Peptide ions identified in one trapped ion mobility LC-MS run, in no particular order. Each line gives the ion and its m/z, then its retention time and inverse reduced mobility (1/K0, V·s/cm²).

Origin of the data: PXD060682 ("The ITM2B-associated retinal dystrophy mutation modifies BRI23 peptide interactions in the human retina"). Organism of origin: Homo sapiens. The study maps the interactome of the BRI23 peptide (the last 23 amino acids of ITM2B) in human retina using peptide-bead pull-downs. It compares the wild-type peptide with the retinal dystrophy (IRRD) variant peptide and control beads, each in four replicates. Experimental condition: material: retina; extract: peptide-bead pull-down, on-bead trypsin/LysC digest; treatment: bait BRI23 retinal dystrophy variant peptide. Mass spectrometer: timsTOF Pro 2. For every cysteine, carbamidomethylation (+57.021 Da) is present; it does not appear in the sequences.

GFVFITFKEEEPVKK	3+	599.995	32.0	0.873
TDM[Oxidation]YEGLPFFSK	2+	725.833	39.0	0.993
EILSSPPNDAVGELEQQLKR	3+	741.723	35.7	1.016
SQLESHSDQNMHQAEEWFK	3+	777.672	23.7	0.949
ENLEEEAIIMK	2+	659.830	28.3	0.971
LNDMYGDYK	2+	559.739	15.6	0.885
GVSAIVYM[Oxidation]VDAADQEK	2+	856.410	39.1	1.133
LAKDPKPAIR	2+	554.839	6.8	0.887
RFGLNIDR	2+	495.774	18.9	0.842
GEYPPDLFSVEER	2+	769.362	33.2	1.017
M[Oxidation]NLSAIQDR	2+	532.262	12.8	0.862
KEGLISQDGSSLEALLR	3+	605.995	35.6	0.905
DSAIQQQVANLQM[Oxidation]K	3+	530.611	28.6	0.807
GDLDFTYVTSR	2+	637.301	28.9	0.951
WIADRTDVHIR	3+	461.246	17.1	0.765
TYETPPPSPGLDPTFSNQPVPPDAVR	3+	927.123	32.1	1.081
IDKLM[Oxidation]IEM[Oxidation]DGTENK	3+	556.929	24.0	0.797
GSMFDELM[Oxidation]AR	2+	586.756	34.9	0.900